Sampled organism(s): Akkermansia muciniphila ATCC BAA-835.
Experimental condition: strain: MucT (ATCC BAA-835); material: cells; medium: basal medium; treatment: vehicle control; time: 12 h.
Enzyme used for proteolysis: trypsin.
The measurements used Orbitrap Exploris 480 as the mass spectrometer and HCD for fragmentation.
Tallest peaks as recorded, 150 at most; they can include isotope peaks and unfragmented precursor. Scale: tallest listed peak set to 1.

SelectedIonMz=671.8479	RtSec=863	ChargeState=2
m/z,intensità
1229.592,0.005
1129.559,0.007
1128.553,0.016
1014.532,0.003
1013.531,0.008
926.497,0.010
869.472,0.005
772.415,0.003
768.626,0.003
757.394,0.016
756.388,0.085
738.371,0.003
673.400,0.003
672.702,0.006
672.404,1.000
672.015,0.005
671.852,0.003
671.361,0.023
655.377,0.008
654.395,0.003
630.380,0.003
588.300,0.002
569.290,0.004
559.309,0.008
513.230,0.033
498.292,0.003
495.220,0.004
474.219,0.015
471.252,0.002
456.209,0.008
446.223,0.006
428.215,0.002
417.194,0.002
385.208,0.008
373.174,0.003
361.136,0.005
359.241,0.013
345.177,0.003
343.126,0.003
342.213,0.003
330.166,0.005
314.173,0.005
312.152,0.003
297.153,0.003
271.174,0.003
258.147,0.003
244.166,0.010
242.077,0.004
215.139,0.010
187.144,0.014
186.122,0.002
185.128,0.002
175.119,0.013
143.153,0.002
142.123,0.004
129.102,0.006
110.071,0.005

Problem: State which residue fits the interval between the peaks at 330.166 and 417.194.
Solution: Subtraction gives 87.028, which matches the residue mass of serine (S) (87.032).

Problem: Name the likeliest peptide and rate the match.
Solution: ITDSGIPAQTDPK (almost certain)

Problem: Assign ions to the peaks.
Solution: y1-H2O 129.10; a2 187.14; b2 215.14; y2 244.17; internal SGI 258.15; internal PAQ 297.15; b3-H2O 312.15; b3 330.17; internal TDSG 361.14; internal DSGI 373.17; b4 417.19; a5 446.22; b5-H2O 456.21; b5 474.22; internal PAQTD 513.23; b6-H2O 569.29; y5 588.30; y7-H2O 738.37; y7 756.39; y7 M+1 757.39; y8 869.47; y9 926.50; y10 1013.53; y10 M+1 1014.53; y11 1128.55; y11 M+1 1129.56; y12 1229.59

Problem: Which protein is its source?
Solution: Lipolytic protein G-D-S-L family (Amuc_0022, B2UL80), residues 98 to 110.

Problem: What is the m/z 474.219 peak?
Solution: The peak at m/z 474.219 is the ion b5, which here means the first 5 residues (ITDSG), charge 1+.